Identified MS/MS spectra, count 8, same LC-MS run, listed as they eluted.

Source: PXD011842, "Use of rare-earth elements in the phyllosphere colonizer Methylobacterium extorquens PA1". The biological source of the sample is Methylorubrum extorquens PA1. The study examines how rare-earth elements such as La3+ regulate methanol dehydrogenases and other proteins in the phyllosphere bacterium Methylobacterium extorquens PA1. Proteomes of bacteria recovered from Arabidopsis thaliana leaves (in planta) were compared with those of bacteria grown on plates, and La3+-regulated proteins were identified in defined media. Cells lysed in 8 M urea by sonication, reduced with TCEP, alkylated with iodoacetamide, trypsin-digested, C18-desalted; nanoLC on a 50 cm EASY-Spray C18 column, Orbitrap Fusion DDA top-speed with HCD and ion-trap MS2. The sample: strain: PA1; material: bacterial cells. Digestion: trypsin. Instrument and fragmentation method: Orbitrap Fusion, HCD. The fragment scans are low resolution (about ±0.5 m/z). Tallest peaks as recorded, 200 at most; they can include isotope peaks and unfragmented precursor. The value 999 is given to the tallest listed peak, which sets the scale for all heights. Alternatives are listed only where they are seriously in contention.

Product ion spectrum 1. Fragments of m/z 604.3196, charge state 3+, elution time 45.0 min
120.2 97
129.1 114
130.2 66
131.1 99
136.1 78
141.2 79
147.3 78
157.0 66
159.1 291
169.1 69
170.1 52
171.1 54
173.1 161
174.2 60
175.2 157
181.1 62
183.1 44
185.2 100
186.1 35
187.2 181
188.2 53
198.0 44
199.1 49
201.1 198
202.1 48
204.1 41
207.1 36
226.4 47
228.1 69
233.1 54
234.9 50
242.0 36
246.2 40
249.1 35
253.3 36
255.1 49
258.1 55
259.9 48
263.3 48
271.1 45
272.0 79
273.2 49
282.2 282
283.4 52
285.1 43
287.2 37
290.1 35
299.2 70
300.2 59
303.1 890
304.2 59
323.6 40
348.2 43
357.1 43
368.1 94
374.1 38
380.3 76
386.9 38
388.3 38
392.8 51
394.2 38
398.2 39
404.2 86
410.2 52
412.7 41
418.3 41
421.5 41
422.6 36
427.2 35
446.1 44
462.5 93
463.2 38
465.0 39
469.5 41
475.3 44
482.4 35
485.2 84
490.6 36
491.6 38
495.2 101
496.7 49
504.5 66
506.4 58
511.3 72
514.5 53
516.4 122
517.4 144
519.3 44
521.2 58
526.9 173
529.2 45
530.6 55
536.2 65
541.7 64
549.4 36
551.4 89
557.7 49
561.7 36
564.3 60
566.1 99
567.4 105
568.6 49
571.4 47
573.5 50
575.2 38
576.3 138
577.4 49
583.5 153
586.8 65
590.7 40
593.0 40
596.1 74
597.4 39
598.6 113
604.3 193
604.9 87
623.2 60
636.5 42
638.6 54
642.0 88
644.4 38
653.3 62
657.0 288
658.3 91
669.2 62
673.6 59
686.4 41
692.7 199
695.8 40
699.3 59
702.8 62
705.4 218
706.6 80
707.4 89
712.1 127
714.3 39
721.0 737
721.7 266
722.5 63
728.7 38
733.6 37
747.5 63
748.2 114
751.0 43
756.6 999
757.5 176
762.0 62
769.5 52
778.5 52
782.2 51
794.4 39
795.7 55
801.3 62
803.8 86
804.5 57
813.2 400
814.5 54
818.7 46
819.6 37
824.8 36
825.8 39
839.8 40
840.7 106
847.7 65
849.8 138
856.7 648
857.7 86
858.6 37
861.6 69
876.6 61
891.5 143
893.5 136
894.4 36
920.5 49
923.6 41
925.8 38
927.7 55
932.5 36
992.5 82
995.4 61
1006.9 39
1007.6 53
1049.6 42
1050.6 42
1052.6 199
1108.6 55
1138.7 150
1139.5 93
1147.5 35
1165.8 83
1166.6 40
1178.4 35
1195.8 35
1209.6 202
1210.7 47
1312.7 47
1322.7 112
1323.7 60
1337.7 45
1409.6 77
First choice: VSLAGTSYRPFDVDKR (99%)
PTMs: none
Backbone bonds with an ion: 11 of 15
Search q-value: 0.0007
Labelled peaks:
* 756.6 = y13 2+
* 303.1 = y2
* 721.0 = y12 2+
* 856.7 = y15 2+
* 813.2 = y14 2+
* 159.1 = a2
* 282.2 = b3-H2O
* 692.7 = y11 2+
* 187.2 = b2
* 175.2 = y1
* 517.4 = y4
* 712.1 = y12-H2O 2+
* 120.2 = Imm-F
* 642.0 = y10 2+
* 136.1 = Imm-Y
* 418.3 = y3
* 1195.8 = y9

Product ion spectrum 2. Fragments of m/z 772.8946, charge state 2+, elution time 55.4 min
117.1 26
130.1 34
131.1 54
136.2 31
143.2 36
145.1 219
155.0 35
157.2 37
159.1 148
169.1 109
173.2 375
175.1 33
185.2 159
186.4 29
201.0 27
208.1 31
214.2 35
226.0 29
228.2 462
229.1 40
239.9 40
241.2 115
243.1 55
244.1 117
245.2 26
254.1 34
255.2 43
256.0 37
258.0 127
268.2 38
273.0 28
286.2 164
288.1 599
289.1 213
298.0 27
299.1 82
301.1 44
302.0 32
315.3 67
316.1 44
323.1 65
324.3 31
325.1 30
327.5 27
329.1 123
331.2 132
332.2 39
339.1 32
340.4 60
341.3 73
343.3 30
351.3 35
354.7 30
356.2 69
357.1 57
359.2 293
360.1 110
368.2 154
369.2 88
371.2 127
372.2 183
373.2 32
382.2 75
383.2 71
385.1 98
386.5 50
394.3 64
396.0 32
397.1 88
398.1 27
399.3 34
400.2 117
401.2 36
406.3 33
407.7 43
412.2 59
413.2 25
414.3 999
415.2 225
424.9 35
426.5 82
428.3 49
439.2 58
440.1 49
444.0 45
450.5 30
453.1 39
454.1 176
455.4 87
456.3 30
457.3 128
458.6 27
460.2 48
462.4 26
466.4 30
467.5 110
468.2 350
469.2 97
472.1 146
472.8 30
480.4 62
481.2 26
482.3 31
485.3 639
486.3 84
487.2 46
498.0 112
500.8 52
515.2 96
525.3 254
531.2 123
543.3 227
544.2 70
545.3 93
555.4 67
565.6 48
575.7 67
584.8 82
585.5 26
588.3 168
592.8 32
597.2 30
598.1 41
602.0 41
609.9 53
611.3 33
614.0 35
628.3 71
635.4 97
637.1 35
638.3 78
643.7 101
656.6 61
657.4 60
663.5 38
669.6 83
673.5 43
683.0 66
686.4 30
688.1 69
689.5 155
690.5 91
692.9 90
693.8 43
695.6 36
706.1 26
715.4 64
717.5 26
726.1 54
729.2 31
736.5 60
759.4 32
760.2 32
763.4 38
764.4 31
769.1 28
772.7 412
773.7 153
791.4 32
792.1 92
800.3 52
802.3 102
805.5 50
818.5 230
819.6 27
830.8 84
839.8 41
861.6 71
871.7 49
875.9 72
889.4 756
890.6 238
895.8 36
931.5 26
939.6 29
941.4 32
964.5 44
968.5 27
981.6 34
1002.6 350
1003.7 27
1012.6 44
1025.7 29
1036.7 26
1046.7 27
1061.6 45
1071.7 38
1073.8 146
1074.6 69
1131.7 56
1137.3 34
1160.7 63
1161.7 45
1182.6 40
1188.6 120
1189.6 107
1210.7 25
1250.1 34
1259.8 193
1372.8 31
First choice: TAIADAIAETGAESPK (99%)
PTMs: none
Backbone bonds with an ion: 13 of 15
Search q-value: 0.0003
Labelled peaks:
* 889.4 = y9
* 173.2 = b2
* 1002.6 = y10
* 525.3 = b6-H2O
* 890.6 = y9 M+1
* 818.5 = y8
* 543.3 = b6
* 145.1 = a2
* 1259.8 = y13
* 588.3 = y6
* 286.2 = b3
* 689.5 = y7
* 472.1 = b5
* 1073.8 = y11
* 331.2 = y3
* 329.1 = a4
* 531.2 = y5
* 1188.6 = y12
* 244.1 = y2
* 1189.6 = y12 M+1
* 515.2 = a6
* 690.5 = y7 M+1
* 638.3 = b7-H2O
* 544.2 = b6 M+1
* 1074.6 = y11 M+1
* 460.2 = y4
* 268.2 = b3-H2O
* 1372.8 = y14
* 939.6 = b10-H2O
* 819.6 = y8 M+1
* 1003.7 = y10 M+1

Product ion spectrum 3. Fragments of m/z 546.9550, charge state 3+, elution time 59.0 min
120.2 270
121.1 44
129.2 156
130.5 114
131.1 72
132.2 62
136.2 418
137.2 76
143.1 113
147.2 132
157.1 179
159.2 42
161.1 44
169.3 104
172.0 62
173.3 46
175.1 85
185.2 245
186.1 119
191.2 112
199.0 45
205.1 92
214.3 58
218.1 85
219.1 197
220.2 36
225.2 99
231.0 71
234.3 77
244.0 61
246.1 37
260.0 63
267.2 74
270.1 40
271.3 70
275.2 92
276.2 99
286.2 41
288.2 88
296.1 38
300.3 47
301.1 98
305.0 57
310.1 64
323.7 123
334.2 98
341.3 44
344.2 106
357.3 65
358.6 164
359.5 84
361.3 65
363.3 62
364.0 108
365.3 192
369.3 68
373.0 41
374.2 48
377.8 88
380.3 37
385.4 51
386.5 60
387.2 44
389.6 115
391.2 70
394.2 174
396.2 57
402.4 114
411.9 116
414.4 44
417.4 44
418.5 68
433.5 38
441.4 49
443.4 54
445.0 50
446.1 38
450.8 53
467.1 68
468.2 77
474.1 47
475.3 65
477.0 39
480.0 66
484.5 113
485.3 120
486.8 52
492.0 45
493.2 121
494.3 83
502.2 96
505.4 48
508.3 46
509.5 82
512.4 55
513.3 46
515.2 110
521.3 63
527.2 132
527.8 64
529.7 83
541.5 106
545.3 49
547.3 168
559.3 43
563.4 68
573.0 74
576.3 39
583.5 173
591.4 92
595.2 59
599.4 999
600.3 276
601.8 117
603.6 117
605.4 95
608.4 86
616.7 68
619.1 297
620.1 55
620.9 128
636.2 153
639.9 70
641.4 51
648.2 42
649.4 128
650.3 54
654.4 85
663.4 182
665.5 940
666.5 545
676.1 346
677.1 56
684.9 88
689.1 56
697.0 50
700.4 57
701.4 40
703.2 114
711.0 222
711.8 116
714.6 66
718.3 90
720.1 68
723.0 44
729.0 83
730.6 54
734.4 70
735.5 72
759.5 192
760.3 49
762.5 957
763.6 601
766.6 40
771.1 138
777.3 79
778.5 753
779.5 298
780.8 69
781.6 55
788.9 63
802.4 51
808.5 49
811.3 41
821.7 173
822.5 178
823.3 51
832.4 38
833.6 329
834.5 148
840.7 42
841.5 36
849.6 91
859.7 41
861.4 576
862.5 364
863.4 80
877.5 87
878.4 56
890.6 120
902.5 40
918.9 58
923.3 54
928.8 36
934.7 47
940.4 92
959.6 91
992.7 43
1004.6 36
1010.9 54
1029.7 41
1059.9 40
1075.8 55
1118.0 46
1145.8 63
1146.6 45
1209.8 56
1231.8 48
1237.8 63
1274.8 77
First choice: RVLDDYVIGQDFAK (99%)
PTMs: none
Backbone bonds with an ion: 10 of 13
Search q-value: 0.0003
Labelled peaks:
* 599.4 = b5
* 762.5 = b6
* 665.5 = y6
* 778.5 = y7
* 763.6 = b6 M+1
* 861.4 = b7
* 136.2 = Imm-Y
* 862.5 = b7 M+1
* 779.5 = y7 M+1
* 600.3 = b5 M+1
* 120.2 = Imm-F
* 185.2 = b3 2+
* 365.3 = y3
* 636.2 = y11 2+
* 147.2 = y1
* 711.8 = b12 2+
* 389.6 = y7 2+
* 484.5 = b4
* 591.4 = y5-NH3
* 877.5 = y8
* 608.4 = y5
* 218.1 = y2
* 1274.8 = b11
* 369.3 = b3
* 878.4 = y8 M+1

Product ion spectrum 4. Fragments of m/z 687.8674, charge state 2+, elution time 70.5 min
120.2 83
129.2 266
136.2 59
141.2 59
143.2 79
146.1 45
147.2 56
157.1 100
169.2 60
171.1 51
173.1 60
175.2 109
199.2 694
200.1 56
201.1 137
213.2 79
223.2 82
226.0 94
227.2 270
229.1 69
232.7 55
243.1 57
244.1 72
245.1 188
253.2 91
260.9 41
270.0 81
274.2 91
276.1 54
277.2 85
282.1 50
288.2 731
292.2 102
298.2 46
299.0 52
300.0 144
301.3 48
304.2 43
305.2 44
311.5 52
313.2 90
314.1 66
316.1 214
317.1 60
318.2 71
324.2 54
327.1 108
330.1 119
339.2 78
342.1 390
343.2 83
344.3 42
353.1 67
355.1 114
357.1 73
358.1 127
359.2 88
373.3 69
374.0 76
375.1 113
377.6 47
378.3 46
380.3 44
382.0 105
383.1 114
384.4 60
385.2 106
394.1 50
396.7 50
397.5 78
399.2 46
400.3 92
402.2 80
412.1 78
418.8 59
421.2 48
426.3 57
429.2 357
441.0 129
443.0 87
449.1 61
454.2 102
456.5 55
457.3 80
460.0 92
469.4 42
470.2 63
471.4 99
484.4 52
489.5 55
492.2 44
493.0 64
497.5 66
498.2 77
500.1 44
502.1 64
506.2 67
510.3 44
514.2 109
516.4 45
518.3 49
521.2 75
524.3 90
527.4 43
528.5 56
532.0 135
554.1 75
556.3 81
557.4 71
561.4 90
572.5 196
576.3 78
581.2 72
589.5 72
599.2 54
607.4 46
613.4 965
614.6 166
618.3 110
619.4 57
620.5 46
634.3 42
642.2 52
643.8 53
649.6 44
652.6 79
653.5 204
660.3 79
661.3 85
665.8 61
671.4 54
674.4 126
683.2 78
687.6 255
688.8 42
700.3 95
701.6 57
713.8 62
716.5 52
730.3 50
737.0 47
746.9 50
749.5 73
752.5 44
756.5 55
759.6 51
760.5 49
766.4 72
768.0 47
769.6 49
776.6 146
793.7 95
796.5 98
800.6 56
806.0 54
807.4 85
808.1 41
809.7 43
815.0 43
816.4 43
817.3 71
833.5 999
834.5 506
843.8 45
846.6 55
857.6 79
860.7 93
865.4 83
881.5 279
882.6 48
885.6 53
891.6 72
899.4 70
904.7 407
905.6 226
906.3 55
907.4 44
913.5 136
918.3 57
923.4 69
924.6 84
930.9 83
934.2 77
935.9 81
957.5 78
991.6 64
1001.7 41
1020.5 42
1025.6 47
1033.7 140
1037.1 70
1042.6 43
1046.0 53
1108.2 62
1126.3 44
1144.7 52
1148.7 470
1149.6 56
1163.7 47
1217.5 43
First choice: LLDEAGYPIDLR (99%)
PTMs: none
Backbone bonds with an ion: 9 of 11
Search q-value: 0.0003
Labelled peaks:
* 833.5 = y7
* 613.4 = y5
* 288.2 = y2
* 199.2 = a2
* 834.5 = y7 M+1
* 1148.7 = y10
* 904.7 = y8
* 342.1 = b3
* 227.2 = b2
* 905.6 = y8 M+1
* 776.6 = y6
* 1033.7 = y9
* 175.2 = y1
* 514.2 = a5
* 385.2 = y3-H2O
* 157.1 = y1-H2O
* 471.4 = b4
* 524.3 = b5-H2O
* 1149.6 = y10 M+1
* 324.2 = b3-H2O
* 599.2 = b6
* 516.4 = y4

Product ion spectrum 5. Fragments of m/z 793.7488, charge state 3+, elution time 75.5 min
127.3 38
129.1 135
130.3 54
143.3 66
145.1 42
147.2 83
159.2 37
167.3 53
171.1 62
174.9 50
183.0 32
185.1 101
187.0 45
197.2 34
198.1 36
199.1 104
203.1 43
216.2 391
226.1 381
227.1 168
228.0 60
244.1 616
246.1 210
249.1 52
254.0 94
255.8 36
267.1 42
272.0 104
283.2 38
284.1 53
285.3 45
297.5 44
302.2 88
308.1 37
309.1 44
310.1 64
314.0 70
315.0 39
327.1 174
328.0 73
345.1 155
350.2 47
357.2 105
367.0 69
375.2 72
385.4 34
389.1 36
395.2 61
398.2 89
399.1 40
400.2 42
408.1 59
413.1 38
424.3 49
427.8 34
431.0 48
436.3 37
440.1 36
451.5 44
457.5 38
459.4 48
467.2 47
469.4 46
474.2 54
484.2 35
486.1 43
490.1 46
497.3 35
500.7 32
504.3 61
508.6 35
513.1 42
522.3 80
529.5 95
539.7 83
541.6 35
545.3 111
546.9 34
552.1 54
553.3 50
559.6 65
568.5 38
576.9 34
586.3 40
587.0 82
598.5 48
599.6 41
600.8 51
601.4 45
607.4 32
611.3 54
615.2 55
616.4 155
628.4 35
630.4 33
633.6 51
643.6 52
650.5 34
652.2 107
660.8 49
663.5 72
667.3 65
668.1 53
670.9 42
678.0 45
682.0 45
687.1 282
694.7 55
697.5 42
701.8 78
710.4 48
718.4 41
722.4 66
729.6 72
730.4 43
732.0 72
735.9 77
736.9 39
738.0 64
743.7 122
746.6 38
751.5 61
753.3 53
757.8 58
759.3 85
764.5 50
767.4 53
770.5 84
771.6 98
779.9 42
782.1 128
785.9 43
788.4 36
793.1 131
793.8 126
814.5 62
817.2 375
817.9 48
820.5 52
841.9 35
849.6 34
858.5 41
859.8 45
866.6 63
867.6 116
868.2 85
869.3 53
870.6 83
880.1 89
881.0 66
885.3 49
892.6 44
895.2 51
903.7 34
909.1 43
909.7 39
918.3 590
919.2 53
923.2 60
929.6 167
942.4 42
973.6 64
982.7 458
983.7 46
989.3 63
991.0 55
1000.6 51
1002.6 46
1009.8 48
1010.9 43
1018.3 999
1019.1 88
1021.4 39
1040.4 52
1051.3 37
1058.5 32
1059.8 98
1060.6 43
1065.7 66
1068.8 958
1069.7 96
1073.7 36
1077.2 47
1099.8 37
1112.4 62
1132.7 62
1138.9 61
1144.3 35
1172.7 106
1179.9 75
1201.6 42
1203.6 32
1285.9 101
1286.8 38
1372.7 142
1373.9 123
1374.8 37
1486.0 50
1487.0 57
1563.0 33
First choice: NETAETTFISIDKAEIAAVEVK (99%)
PTMs: none
Backbone bonds with an ion: 16 of 21
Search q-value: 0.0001
Labelled peaks:
* 1018.3 = y19 2+
* 1068.8 = y20 2+
* 244.1 = b2
* 918.3 = y17 2+ or b17 2+
* 982.7 = y18 2+
* 216.2 = a2
* 226.1 = b2-H2O
* 817.2 = y15 2+
* 687.1 = y13 2+
* 246.1 = y2
* 327.1 = b3-H2O
* 929.6 = y9
* 616.4 = y6
* 345.1 = b3
* 1372.7 = y13
* 129.1 = y1-H2O
* 1373.9 = y13 M+1
* 743.7 = y14 2+
* 867.6 = y16 2+
* 545.3 = y5 or b5
* 1172.7 = y11
* 357.2 = y3-H2O
* 1059.8 = y20-H2O 2+
* 529.5 = y10 2+
* 398.2 = b4-H2O
* 147.2 = y1
* 587.0 = y11 2+
* 375.2 = y3
* 474.2 = y4
* 858.5 = y8

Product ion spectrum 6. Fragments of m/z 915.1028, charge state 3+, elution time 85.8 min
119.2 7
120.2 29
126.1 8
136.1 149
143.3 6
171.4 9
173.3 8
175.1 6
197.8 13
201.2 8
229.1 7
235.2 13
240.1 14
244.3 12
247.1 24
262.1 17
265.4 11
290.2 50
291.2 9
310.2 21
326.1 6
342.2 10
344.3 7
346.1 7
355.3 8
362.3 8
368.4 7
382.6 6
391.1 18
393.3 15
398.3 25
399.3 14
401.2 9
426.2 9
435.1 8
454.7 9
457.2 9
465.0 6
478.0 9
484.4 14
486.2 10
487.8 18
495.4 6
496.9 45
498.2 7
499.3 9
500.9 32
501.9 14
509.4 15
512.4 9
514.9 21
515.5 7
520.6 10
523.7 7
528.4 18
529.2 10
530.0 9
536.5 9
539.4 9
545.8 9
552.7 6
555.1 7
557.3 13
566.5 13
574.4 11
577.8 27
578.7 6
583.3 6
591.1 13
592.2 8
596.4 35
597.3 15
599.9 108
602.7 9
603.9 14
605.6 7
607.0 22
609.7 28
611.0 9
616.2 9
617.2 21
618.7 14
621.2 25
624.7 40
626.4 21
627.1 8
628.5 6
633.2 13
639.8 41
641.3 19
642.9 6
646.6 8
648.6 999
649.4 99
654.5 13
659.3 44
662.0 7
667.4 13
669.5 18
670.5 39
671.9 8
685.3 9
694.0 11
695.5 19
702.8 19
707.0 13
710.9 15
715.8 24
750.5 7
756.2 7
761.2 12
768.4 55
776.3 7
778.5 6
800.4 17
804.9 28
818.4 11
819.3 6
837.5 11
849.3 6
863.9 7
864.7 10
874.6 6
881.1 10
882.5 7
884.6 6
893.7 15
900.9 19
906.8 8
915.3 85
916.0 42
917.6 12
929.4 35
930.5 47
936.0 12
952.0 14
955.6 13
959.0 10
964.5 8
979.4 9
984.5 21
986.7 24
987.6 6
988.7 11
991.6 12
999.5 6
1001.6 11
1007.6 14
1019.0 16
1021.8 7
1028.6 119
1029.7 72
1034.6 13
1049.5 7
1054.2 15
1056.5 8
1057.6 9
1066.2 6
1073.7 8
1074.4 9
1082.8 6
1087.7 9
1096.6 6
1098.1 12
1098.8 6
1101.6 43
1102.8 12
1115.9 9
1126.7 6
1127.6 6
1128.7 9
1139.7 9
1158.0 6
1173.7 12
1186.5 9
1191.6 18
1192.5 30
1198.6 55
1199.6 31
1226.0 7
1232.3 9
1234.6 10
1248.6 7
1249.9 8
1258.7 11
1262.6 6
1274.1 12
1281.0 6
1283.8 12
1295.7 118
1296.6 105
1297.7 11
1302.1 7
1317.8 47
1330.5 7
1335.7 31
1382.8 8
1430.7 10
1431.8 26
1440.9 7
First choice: FLHVSTDEVYGSLPPDAFFTEESR (99%)
PTMs: none
Backbone bonds with an ion: 10 of 23
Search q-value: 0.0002
Labelled peaks:
* 648.6 = y11 2+
* 136.1 = Imm-Y
* 1028.6 = b9
* 1295.7 = y11
* 599.9 = y10 2+
* 1296.6 = y11 M+1
* 1029.7 = b9 M+1
* 768.4 = y6
* 1198.6 = y10
* 1317.8 = b12-H2O
* 1101.6 = y9
* 929.4 = b8
* 596.4 = b10 2+
* 1199.6 = y10 M+1
* 1335.7 = b12
* 398.3 = b3
* 621.2 = y5
* 514.9 = b9 2+

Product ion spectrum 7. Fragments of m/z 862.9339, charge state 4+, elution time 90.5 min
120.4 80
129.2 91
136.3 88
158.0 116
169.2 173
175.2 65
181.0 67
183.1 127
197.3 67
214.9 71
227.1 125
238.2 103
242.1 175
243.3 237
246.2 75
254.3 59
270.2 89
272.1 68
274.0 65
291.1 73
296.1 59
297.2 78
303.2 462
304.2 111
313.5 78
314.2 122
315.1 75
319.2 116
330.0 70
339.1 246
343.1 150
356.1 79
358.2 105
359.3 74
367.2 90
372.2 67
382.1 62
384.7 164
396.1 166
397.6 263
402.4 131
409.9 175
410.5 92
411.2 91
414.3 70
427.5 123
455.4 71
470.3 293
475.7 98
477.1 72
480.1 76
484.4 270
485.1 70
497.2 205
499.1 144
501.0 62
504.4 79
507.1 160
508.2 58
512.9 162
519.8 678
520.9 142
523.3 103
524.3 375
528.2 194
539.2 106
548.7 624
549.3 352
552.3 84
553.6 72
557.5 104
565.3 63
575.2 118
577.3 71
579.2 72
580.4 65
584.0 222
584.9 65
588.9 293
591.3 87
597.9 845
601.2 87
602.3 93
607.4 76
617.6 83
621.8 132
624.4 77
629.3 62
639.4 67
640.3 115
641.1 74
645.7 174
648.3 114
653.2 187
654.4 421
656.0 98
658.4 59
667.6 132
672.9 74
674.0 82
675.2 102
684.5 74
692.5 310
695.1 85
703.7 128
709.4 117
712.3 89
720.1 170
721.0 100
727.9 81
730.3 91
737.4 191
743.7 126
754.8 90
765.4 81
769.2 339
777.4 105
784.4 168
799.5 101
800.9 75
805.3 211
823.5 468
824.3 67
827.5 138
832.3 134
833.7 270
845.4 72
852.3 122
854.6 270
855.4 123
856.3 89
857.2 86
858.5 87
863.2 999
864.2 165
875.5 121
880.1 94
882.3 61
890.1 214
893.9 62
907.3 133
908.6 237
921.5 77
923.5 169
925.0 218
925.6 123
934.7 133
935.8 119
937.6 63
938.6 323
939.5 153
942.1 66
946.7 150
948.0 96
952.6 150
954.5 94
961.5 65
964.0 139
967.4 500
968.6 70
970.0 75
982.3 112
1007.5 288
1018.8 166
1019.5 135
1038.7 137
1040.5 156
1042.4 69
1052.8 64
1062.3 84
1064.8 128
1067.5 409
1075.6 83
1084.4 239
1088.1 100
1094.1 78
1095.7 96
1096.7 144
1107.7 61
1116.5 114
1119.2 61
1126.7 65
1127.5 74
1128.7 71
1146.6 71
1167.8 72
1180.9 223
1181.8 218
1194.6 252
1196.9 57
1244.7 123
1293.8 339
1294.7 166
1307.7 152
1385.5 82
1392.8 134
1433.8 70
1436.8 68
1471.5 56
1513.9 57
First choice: NC[+57.0215]HISGGAGIAGVLEPLQANPVIIEDNC[+57.0215]FVGAR (99%)
PTMs: carbamidomethylation on C2 and carbamidomethylation on C28
Backbone bonds with an ion: 19 of 32
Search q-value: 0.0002
Labelled peaks:
* 597.9 = b13 2+
* 519.8 = b11 2+
* 548.7 = b12 2+
* 967.4 = b10
* 823.5 = y7
* 303.2 = y3
* 654.4 = b14 2+
* 1067.5 = y9
* 549.3 = y5
* 1293.8 = y11
* 938.6 = y8
* 484.4 = b10 2+
* 854.6 = b9
* 1194.6 = b13
* 923.5 = b19 2+
* 1294.7 = y11 M+1
* 939.5 = y8 M+1
* 1307.7 = b14
* 1038.7 = b11
* 1392.8 = y12
* 402.4 = y4
* 709.4 = y6
* 246.2 = y2
* 968.6 = b10 M+1
* 1436.8 = b15
* 824.3 = y7 M+1
* 175.2 = y1
* 1119.2 = y20-H2O 2+

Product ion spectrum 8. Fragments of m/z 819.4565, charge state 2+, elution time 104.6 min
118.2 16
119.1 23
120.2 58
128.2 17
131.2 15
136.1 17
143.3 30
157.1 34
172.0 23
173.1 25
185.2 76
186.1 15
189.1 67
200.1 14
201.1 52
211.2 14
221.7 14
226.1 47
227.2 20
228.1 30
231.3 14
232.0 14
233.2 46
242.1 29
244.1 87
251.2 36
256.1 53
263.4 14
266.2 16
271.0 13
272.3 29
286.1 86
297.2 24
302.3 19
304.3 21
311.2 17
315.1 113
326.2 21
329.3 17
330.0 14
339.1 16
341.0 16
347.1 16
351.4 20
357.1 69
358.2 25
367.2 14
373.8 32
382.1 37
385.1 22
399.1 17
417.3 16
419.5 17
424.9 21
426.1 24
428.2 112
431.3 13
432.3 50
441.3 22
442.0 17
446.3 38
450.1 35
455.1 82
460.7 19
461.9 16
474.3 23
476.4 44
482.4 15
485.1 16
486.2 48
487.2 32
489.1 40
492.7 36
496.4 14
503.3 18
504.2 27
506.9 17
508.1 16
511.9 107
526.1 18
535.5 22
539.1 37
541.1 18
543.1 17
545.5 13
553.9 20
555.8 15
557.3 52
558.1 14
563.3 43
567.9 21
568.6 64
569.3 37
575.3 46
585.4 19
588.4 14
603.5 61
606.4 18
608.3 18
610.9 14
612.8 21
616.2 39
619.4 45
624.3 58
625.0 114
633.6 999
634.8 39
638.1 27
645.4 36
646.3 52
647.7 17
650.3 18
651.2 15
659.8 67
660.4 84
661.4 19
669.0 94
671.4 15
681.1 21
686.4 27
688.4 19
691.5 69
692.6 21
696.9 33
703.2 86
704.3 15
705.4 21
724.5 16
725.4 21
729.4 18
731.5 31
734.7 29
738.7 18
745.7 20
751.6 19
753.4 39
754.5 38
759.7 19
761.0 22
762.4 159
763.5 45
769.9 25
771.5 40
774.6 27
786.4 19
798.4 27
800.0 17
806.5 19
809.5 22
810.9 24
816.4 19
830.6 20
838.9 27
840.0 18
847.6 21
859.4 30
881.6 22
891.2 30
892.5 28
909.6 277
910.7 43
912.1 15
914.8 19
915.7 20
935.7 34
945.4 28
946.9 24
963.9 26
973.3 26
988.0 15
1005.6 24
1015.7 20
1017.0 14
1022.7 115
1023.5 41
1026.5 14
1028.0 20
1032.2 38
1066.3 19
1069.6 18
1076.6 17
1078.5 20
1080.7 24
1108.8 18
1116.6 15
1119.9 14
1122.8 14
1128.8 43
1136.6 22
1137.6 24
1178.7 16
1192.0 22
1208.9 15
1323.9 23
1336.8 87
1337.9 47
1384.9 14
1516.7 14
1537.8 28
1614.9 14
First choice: HLAQLQAFLNEALAV (99%)
PTMs: none
Backbone bonds with an ion: 10 of 14
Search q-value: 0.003
Labelled peaks:
* 633.6 = b11 2+
* 909.6 = b8
* 762.4 = b7
* 1022.7 = b9
* 511.9 = b9 2+
* 669.0 = b12 2+
* 1336.8 = b12
* 691.5 = b6
* 189.1 = y2
* 120.2 = Imm-F
* 432.3 = b4-H2O
* 1337.9 = b12 M+1
* 233.2 = b2-H2O
* 763.5 = b7 M+1
* 910.7 = b8 M+1
* 563.3 = b5
* 1023.5 = b9 M+1
* 251.2 = b2
* 1005.6 = b9-NH3
* 1136.6 = b10
* 304.3 = b3-H2O
* 692.6 = b6 M+1